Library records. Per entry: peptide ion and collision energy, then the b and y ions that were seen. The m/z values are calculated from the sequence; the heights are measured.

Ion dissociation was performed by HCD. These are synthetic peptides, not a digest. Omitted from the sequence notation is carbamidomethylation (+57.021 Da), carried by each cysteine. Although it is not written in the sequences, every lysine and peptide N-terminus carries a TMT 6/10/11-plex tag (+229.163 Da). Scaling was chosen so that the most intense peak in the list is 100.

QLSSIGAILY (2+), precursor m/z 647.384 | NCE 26
182.08 4 y1
295.17 22 y2
408.25 33 y3
471.31 2 b2
558.34 2 b3
645.38 4 b4
758.46 7 b5
815.48 17 b6
886.52 100 b7
999.60 71 b8
1112.69 4 b9

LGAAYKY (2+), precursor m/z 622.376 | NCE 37
182.08 2 y1
343.25 43 b1
400.28 31 b2
471.31 47 b3
531.84 21 b6++
539.34 45 y2
542.35 60 b4
702.40 44 y3
705.41 42 b5
773.44 35 y4
844.48 17 y5
901.50 100 y6

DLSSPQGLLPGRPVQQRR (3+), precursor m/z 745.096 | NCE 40
175.12 100 y1
331.22 1 y2
345.20 37 b1
392.23 2 y6++
458.28 13 b2
459.28 3 y3
545.31 19 b3
587.34 2 y4
632.35 45 b4
660.40 2 y11++
688.92 2 y12++
725.91 6 b12++
783.46 8 y6
801.47 4 y14++
857.46 9 b6
888.00 2 b15++
888.50 6 y16++
914.48 34 b7
945.05 6 y17++
952.03 4 b16++
1027.56 17 b8
1030.08 17 b17++
1093.63 2 y9
1140.65 10 b9
1294.72 2 b11